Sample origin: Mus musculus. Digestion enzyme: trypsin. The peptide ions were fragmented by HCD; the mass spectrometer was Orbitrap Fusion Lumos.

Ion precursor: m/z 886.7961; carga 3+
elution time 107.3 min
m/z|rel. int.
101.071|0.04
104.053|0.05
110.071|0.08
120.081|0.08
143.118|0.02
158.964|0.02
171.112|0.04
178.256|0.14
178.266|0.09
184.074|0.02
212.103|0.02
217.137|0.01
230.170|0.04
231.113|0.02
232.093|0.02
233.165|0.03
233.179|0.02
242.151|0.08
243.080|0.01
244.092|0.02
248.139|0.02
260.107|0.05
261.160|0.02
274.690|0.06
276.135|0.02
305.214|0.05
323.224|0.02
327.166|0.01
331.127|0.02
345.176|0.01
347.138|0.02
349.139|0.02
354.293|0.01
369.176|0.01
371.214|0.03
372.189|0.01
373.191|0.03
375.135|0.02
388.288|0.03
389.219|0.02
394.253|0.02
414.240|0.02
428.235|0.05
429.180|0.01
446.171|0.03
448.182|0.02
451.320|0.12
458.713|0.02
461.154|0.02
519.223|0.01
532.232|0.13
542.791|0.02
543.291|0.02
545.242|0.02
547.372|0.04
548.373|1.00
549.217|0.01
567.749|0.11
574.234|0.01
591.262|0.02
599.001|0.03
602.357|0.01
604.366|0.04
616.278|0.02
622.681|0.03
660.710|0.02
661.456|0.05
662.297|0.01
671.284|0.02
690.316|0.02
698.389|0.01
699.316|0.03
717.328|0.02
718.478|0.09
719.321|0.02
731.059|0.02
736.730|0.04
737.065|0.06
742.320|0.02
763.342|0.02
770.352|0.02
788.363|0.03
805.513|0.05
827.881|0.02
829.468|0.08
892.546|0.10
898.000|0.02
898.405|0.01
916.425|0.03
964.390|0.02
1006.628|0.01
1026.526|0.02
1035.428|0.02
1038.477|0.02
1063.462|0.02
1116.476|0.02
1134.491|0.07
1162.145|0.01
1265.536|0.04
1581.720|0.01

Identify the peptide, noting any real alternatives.
#1 VAMQDATAQM[+15.9949]AMLQFISSGLPK[+304.2071], 99%

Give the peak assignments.
451.320 [y1]; 548.373 [y2]; 274.690 [y2++]; 661.456 [y3]; 718.478 [y4]; 805.513 [y5]; 892.546 [y6]; 171.112 [b2]; 545.242 [b5]; 616.278 [b6]; 717.328 [b7]; 788.363 [b8]; 916.425 [b9]; 1063.462 [b10]; 1134.491 [b11]; 1265.536 [b12]; 394.253 [y5-H2O++]; 699.316 [b7-H2O]; 770.352 [b8-H2O]; 898.405 [b9-H2O]; 1116.476 [b11-H2O]; 143.118 [a2]; 232.093 [int SSG]; 233.165 [int FI-CO]; 242.151 [int LQ]; 244.092 [int QD]; 248.139 [int QF-CO]; 260.107 [int MQ]; 261.160 [int FI]; 276.135 [int QF]; 345.176 [int ISSG]; 347.138 [int AQM[+15.9949]]; 372.189 [int ATAQ]; 373.191 [int MLQ]; 375.135 [int MQD]; 389.219 [int LQF]; 446.171 [int AMQD]; 101.071 [imm. Q]; 104.053 [imm. M]; 120.081 [imm. F]; 305.214 [whole tag]